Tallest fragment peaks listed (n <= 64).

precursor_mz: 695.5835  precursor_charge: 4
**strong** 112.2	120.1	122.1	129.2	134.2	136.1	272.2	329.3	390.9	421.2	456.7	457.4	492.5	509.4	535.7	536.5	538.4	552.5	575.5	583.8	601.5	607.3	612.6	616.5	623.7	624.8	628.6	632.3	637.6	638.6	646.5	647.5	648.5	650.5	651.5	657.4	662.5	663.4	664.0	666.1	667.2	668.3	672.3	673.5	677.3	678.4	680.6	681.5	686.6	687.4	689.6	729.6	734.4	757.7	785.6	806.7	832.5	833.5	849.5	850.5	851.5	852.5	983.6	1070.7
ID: RPPPGPAPAAASPGPPPPAS(ph)PPGAPAS(ph)PR - confident
Mods: phosphorylation on S20 and phosphorylation on S27; Chemical formula: C118H185N35O39P2; Precursor mass error: +0.2 ppm; Matched intensity: 21%; Protein: Potassium/sodium hyperpolarization-activated cyclic nucleotide-gated channel 2 (HCN2, Q9UL51); Position in protein: 760-788; Measured neutral mass: 2778.305 Da
Ion assignments:
129.2 → a1+
272.2 → y2+
421.2 → y3-H2O+ or b9++
492.5 → b11++
509.4 → y5-H3PO4+
607.3 → y5+
637.6 → y7-H3PO4+
673.5 → b7+
729.6 → y15-H3PO4++ or y14++
734.4 → y8-H3PO4+
832.5 → y8+
833.5 → y8+ isotope
983.6 → b11+
1070.7 → b12+

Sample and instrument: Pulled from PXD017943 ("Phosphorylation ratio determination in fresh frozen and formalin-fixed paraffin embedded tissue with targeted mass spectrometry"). Species: Homo sapiens. Conditions of this sample: material: formalin-fixed paraffin-embedded brain tissue; clinical group: normal brain. Tandem mass spectra were obtained on Orbitrap Fusion Lumos. Expect fragment mass errors of up to 0.5 m/z.